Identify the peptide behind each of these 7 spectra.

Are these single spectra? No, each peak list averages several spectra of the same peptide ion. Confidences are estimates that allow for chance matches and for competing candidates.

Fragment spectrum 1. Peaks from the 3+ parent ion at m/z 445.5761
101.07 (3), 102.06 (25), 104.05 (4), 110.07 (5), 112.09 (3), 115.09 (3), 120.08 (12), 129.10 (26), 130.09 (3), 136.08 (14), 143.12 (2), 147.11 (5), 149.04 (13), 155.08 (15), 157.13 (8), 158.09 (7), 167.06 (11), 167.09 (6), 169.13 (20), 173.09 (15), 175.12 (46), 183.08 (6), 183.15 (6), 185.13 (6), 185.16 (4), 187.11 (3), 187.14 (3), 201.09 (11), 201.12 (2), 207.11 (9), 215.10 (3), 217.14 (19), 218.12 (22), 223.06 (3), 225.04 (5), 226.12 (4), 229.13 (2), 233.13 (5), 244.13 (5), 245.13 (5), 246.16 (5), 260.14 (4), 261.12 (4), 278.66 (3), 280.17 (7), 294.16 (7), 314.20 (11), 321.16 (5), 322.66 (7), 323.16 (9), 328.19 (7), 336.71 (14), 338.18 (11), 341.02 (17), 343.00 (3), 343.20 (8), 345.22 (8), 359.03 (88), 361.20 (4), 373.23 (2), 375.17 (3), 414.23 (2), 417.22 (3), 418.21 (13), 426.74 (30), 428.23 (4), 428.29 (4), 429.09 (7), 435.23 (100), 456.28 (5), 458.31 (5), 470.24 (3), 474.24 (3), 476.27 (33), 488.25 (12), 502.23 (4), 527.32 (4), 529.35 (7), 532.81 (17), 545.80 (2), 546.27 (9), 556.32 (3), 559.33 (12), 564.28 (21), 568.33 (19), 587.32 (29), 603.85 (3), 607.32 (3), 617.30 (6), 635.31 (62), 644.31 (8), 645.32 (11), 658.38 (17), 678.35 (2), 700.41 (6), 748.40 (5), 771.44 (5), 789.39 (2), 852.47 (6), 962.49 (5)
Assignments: immonium E = 102.06, immonium M = 104.05, immonium R-NH3 = 112.09, immonium Y = 136.08, y_1-NH3 = 158.09, y_1 = 175.12, a_2 = 217.14, y_3(2+) = 218.12, b_2 = 245.13, y_2-NH3 = 321.16, internal DVI = 328.19, y_2 = 338.18, internal KDV = 343.20, b_3 = 373.23, internal MKD = 375.17, y_3-H2O = 417.22, y_3-NH3 = 418.21, y_3 = 435.23, internal KDVI = 456.28, b_4-H2O = 470.24, internal MKDV = 474.24, b_4 = 488.25, y_9(2+) = 545.80, y_4-H2O = 546.27, a_5 = 559.33, y_4 = 564.28, b_5 = 587.32, y_5-H2O = 617.30, y_5 = 635.31, b_6 = 700.41, y_6 = 748.40, b_7 = 771.44, y_8 = 962.49
Top hit: LMKDVIAEPYR
Confidence: 99%
Mods: none
Elemental formula: C60H99N15O17S
Monoisotopic mass: 1333.7064 Da
Matched intensity: 44%
Species: Escherichia coli

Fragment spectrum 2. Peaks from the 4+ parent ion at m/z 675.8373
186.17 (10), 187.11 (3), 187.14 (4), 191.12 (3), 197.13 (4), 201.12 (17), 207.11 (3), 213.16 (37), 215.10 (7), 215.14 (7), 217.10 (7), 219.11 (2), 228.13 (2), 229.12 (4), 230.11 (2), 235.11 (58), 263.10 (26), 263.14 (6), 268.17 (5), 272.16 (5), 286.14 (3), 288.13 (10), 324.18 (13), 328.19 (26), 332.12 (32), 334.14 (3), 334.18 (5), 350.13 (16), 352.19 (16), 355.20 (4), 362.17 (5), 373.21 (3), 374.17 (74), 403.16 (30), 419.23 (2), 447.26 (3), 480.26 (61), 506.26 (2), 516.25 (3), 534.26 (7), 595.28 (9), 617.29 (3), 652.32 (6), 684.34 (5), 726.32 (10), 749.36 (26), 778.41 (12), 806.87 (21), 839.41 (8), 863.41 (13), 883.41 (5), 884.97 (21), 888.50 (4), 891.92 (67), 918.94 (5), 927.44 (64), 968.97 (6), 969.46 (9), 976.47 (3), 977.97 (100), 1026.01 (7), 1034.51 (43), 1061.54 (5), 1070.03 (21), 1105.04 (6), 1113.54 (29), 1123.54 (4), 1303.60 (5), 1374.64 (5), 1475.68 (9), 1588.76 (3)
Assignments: internal VD-CO = 187.11, internal LT-CO = 187.14, internal LT-H2O = 197.13, internal LD-CO = 201.12, internal FS-CO = 207.11, b_2 = 213.16, internal VD = 215.10, internal LT = 215.14, internal FS-H2O = 217.10, internal LD = 229.12, internal TAG = 230.11, internal FS = 235.11, internal DF = 263.10, internal SAL = 272.16, internal GLD = 286.14, b_3 = 328.19, internal DFS-H2O = 332.12, internal DFS = 350.13, internal VDF = 362.17, internal SALT = 373.21, internal FSAL = 419.23, y_4 = 480.26, y_5 = 595.28, y_17(3+) = 652.32, y_6 = 726.32, y_12(2+) = 749.36, y_13(2+) = 806.87, y_7 = 839.41, y_14(2+) = 863.41, y_15-NH3(2+) = 883.41, y_15(2+) = 891.92, y_16-NH3(2+) = 918.94, y_16(2+) = 927.44, y_17-H2O(2+) = 968.97, y_17-NH3(2+) = 969.46, y_8 = 976.47, y_17(2+) = 977.97, y_18-NH3(2+) = 1026.01, y_18(2+) = 1034.51, y_19(2+) = 1070.03, y_20(2+) = 1113.54, y_9 = 1123.54
Top hit: LVDFSALTAGLDMSRFHLMDFGTR
Confidence: 99%
Mods: none
Elemental formula: C120H186N32O35S2
Monoisotopic mass: 2699.3200 Da
Matched intensity: 74%
Species: Escherichia coli

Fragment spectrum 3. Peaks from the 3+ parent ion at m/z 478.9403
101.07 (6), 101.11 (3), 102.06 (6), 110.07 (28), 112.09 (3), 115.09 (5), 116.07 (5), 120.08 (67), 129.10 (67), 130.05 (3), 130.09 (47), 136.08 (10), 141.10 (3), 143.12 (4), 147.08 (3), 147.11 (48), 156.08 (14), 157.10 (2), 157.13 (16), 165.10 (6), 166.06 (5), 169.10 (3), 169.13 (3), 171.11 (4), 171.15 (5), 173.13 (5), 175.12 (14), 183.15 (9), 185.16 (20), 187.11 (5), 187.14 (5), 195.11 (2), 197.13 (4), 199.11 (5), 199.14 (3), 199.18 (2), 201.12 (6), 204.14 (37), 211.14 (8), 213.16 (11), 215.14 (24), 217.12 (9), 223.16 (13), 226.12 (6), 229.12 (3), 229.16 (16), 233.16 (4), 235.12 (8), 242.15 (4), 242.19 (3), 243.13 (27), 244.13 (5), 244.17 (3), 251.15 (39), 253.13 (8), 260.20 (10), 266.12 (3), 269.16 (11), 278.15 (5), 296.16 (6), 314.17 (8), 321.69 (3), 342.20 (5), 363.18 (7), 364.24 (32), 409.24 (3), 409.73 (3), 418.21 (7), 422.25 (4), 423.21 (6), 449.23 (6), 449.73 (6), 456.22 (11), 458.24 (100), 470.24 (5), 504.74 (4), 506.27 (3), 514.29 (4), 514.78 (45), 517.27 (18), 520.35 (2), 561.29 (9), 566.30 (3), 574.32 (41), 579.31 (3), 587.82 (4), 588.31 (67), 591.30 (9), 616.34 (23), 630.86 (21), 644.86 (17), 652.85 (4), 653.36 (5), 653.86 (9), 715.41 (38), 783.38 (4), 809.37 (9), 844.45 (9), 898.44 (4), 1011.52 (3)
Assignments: immonium K = 101.11, immonium E = 102.06, immonium R-NH3 = 112.09, immonium F = 120.08, y_1-H2O = 129.10, y_1-NH3 = 130.09, y_1 = 147.11, a_2 = 173.13, b_2 = 201.12, y_3(2+) = 204.14, y_2-H2O = 242.19, y_2 = 260.20, b_5(2+) = 321.69, b_8-H2O(2+) = 449.23, b_8-NH3(2+) = 449.73, b_8(2+) = 458.24, b_9-NH3(2+) = 506.27, b_9(2+) = 514.78, y_4 = 520.35, b_10-H2O(2+) = 579.31, b_10(2+) = 588.31, b_11(2+) = 644.86, y_11-NH3(2+) = 652.85, y_11-NH3(2+) M+1 = 653.36, b_8-NH3 = 898.44, b_9-NH3 = 1011.52
Top hit: LSRREGTDLFLK
Confidence: 99%
Mods: none
Elemental formula: C63H107N19O19
Monoisotopic mass: 1433.7991 Da
Matched intensity: 45%
Species: Escherichia coli

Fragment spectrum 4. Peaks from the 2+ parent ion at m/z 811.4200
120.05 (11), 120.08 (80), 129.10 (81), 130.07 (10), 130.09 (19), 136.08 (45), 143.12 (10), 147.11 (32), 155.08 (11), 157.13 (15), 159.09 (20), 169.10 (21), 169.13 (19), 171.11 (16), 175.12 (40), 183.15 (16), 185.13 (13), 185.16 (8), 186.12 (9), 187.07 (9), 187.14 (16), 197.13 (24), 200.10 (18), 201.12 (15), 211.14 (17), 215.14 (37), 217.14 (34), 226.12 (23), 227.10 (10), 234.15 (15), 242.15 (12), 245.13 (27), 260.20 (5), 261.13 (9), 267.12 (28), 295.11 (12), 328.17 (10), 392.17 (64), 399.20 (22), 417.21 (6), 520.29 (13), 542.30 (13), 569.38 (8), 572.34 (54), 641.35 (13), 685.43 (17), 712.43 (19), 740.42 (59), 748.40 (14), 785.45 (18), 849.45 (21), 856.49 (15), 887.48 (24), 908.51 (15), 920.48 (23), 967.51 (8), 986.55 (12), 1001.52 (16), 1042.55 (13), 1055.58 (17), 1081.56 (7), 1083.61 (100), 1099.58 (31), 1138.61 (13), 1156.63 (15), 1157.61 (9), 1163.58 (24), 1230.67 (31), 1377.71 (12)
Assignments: immonium F = 120.08, y_1-H2O = 129.10, y_1-NH3 = 130.09, y_1 = 147.11, a_2 = 217.14, y_2 = 234.15, b_2 = 245.13, b_3-CH4SO = 328.17, b_3 = 392.17, y_10(2+) = 542.30, y_5 = 572.34, y_6 = 685.43, y_8 = 887.48, y_9 = 986.55, y_10 = 1083.61, y_11 = 1230.67, y_12 = 1377.71
Top hit: MLM(ox)FPVSDLPQLSK
Confidence: 95%
Mods: oxidation on M3
Elemental formula: C73H120N16O21S2
Monoisotopic mass: 1620.8255 Da
Matched intensity: 41%
Species: Escherichia coli

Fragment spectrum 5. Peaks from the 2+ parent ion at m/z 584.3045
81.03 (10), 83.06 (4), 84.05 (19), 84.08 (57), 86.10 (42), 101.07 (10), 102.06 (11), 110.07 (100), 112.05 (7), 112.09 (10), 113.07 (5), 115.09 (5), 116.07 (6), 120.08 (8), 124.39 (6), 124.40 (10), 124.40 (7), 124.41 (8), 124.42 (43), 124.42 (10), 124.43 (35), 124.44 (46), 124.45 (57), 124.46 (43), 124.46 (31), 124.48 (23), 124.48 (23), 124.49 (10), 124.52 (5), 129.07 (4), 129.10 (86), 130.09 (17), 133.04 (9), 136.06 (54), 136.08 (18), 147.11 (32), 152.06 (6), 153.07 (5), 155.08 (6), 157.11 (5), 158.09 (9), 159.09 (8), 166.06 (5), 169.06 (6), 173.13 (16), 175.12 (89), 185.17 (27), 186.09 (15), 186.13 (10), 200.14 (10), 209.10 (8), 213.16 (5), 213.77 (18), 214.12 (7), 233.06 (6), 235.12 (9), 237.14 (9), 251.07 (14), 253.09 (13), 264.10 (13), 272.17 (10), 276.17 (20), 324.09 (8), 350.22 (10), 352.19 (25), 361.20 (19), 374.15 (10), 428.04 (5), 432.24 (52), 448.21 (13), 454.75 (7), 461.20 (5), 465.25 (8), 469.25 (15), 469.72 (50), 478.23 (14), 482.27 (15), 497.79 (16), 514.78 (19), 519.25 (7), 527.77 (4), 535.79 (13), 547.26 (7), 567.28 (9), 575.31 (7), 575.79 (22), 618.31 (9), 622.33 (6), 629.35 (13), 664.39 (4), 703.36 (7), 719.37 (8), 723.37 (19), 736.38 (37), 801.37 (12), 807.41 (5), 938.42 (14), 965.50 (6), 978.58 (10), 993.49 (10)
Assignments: immonium L/I = 86.10, immonium H = 110.07, immonium R-NH3 = 112.09, y_1-H2O = 157.11, y_1-NH3 = 158.09, immonium W = 159.09, y_1 = 175.12, a_2 = 185.17, b_2 = 213.16, b_3 = 350.22, y_5(2+) = 352.19, y_2 = 361.20, y_3 = 432.24, b_4 = 465.25, y_7-NH3(2+) = 469.72, y_7(2+) = 478.23, y_8-NH3(2+) = 519.25, y_8(2+) = 527.77, y_4 = 547.26, parent-H2O(2+) = 575.31, parent-NH3(2+) = 575.79, y_5 = 703.36, b_6 = 736.38, y_6-NH3 = 801.37, b_7 = 807.41, y_7-NH3 = 938.42, a_8 = 965.50, b_8 = 993.49
Top hit: LVHDRDAWR
Confidence: 99%
Mods: none
Elemental formula: C51H78N18O14
Monoisotopic mass: 1166.5945 Da
Matched intensity: 35%
Species: Escherichia coli

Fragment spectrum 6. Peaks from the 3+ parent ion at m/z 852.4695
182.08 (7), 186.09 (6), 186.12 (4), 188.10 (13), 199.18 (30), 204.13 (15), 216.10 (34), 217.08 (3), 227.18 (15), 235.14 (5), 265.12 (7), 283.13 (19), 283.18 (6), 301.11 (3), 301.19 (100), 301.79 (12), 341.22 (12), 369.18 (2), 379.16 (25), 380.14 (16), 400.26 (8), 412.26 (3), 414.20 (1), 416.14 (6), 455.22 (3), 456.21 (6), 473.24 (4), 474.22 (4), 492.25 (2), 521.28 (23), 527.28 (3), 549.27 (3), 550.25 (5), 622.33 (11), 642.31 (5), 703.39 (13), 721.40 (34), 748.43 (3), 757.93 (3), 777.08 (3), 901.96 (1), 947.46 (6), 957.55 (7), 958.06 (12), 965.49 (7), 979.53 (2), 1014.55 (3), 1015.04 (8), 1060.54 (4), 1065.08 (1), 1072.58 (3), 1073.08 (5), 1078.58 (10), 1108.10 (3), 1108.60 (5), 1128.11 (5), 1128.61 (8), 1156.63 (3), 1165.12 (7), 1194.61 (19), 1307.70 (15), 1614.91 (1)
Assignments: internal NA = 186.09, y_2-H2O = 186.12, a_2 = 199.18, y_2 = 204.13, b_2 = 227.18, y_3-H2O = 283.18, internal NAD = 301.11, y_3 = 301.19, b_3 = 341.22, y_4 = 400.26, b_4 = 412.26, internal LNAD = 414.20, internal NADD = 416.14, y_11-NH3(2+) = 521.28, b_5 = 527.28, b_6 = 642.31, y_15(2+) = 748.43, y_23(3+) = 777.08, b_9 = 947.46, y_19(2+) = 957.55, y_19(2+) M+1 = 958.06, b_20(2+) = 1014.55, b_20(2+) M+1 = 1015.04, b_10 = 1060.54, y_21(2+) = 1072.58, y_21(2+) M+1 = 1073.08, b_21(2+) = 1078.58, y_22(2+) = 1108.10, y_22(2+) M+1 = 1108.60, b_22(2+) = 1128.11, b_22(2+) M+1 = 1128.61, y_23(2+) = 1165.12
Top hit: LLNADDPAHIALRPSATSLAQVPGK
Confidence: 90%
Mods: none
Elemental formula: C112H187N33O35
Monoisotopic mass: 2554.3867 Da
Matched intensity: 54%
Species: Escherichia coli

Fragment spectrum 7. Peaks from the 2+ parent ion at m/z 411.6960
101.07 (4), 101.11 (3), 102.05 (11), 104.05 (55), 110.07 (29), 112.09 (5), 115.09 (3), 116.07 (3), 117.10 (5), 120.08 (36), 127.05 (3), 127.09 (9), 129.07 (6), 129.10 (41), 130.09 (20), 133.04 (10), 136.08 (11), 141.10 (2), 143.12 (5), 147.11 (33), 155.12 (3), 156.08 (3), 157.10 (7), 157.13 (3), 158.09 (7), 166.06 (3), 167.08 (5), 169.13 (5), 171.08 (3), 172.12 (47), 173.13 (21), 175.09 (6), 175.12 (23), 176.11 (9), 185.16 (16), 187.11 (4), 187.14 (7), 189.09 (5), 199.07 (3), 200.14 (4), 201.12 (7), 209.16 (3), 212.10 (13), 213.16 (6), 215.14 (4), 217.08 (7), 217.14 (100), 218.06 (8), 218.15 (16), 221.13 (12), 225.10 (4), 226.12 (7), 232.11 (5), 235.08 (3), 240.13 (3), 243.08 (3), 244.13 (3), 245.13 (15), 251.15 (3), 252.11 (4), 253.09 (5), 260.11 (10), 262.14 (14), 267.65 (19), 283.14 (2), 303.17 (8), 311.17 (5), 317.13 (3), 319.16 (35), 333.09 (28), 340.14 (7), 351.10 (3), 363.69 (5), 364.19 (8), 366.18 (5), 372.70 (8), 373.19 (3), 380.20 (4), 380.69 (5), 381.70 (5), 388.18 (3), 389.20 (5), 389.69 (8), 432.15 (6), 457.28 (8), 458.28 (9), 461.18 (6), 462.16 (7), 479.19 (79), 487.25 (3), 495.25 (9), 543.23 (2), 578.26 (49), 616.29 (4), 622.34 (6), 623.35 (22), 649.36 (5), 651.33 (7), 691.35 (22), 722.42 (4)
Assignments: immonium K = 101.11, immonium M = 104.05, y_1-H2O = 129.10, y_1-NH3 = 130.09, immonium C(cam) = 133.04, y_1 = 147.11, a_2 = 217.14, y_2-H2O = 244.13, b_2 = 245.13, y_2 = 262.14, internal VC(cam)G = 317.13, y_3 = 319.16, internal C(cam)GD = 333.09, internal LVC(cam) = 373.19, internal VC(cam)GD = 432.15, y_4-H2O = 461.18, y_4-NH3 = 462.16, y_4 = 479.19, y_5 = 578.26, y_6 = 691.35
Top hit: MLVC(cam)GDK
Confidence: 99%
Mods: carbamidomethylation on C4
Elemental formula: C33H59N9O11S2
Monoisotopic mass: 821.3775 Da
Matched intensity: 46%
Species: Escherichia coli

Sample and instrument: The origin of the sample is Escherichia coli. The technique used to fragment the peptides was HCD.